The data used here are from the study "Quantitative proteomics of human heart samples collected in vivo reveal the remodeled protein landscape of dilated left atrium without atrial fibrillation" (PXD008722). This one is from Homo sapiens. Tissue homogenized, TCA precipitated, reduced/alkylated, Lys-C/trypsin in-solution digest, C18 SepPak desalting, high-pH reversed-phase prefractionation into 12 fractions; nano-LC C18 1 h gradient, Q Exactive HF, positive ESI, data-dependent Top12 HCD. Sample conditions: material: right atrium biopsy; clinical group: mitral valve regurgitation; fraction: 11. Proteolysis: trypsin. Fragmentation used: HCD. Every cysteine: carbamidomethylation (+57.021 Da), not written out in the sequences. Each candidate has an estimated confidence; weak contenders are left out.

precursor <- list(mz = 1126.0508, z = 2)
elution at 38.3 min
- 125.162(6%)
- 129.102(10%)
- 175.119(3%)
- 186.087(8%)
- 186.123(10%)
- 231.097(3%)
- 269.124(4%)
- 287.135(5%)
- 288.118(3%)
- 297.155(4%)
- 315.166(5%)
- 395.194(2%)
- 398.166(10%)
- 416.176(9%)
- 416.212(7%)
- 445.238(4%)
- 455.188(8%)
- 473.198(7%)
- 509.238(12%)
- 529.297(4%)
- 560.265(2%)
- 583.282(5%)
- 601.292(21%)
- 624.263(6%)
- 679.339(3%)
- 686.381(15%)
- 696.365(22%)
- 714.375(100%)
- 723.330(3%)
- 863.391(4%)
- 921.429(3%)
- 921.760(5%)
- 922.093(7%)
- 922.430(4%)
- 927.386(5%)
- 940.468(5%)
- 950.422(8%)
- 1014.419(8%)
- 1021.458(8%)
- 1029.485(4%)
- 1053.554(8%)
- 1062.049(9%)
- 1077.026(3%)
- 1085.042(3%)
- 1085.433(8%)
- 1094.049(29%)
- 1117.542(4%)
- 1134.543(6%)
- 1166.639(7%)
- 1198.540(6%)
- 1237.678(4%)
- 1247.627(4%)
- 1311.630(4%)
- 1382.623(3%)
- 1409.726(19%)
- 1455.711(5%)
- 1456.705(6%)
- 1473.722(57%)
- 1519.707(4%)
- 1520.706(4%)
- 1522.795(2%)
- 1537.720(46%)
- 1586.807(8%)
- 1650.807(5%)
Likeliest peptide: GQTEGKIPELLASGM[Oxidation]VDNM[Oxidation]TK
How sure: 99%
Precursor error: -0.1 ppm
Matched intensity: 84%
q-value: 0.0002
What each peak is:
- 125.162(6%) <n/a>
- 129.102(10%) <y1-H2O>
- 175.119(3%) <n/a>
- 186.087(8%) <b2>
- 186.123(10%) <internal GK>
- 231.097(3%) <internal TE>
- 269.124(4%) <b3-H2O>
- 287.135(5%) <b3>
- 288.118(3%) <internal TEG>
- 297.155(4%) <internal EGK-H2O>
- 315.166(5%) <internal EGK>
- 395.194(2%) <y3>
- 398.166(10%) <b4-H2O>
- 416.176(9%) <b4>
- 416.212(7%) <internal TEGK>
- 445.238(4%) <y4-CH4SO>
- 455.188(8%) <b5-H2O>
- 473.198(7%) <b5>
- 509.238(12%) <y4>
- 529.297(4%) <n/a>
- 560.265(2%) <y5-CH4SO>
- 583.282(5%) <b6-H2O>
- 601.292(21%) <b6>
- 624.263(6%) <y5>
- 679.339(3%) <n/a>
- 686.381(15%) <a7>
- 696.365(22%) <b7-H2O>
- 714.375(100%) <b7>
- 723.330(3%) <y6>
- 863.391(4%) <y8-CH4SO>
- 921.429(3%) <n/a>
- 921.760(5%) <n/a>
- 922.093(7%) <n/a>
- 922.430(4%) <n/a>
- 927.386(5%) <y8>
- 940.468(5%) <b9>
- 950.422(8%) <y9-CH4SO>
- 1014.419(8%) <y9>
- 1021.458(8%) <y10-CH4SO>
- 1029.485(4%) <n/a>
- 1053.554(8%) <b10>
- 1062.049(9%) <n/a>
- 1077.026(3%) <n/a>
- 1085.042(3%) <n/a>
- 1085.433(8%) <n/a>
- 1094.049(29%) <parent-CH4SO++>
- 1117.542(4%) <parent-NH3++>
- 1134.543(6%) <y11-CH4SO>
- 1166.639(7%) <b11>
- 1198.540(6%) <y11>
- 1237.678(4%) <b12>
- 1247.627(4%) <y12-CH4SO>
- 1311.630(4%) <y12>
- 1382.623(3%) <n/a>
- 1409.726(19%) <n/a>
- 1455.711(5%) <n/a>
- 1456.705(6%) <n/a>
- 1473.722(57%) <y14-CH4SO>
- 1519.707(4%) <y14-H2O>
- 1520.706(4%) <y14-H2O M+1>
- 1522.795(2%) <n/a>
- 1537.720(46%) <y14>
- 1586.807(8%) <y15-CH4SO>
- 1650.807(5%) <y15>